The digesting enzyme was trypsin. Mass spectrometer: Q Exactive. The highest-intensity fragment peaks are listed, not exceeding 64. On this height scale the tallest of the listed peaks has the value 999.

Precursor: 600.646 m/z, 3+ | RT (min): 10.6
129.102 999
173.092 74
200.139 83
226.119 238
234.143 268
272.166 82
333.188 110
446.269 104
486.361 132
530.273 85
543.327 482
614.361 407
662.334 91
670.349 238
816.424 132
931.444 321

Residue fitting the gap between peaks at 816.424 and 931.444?
The spacing comes out at 115.020. That corresponds to aspartate (D), residue mass 115.027.

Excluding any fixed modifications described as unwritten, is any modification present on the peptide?
None.

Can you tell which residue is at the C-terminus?
That is arginine (R).

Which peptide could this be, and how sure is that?
EANKQVAKDSDAPIGTR
Conf.: very strong

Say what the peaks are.
ion	m/z
a2	173.092
internal-AK	200.139
y5^2	272.166
y3	333.188
y4	446.269
y10^2	530.273
y5	543.327
y6	614.361
b6	670.349
y8	816.424
y9	931.444

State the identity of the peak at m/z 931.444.
The ion y9 gives the peak at m/z 931.444; it corresponds to the last 9 residues (DSDAPIGTR), charge 1+.

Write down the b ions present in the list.
b6.

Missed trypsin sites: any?
Number missed: 2, directly after K4 and K8.

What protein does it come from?
Glucose repressible protein Grg1, putative (AFUA_5G14210, Q4WW28, Aspergillus fumigatus), residues 25 to 41.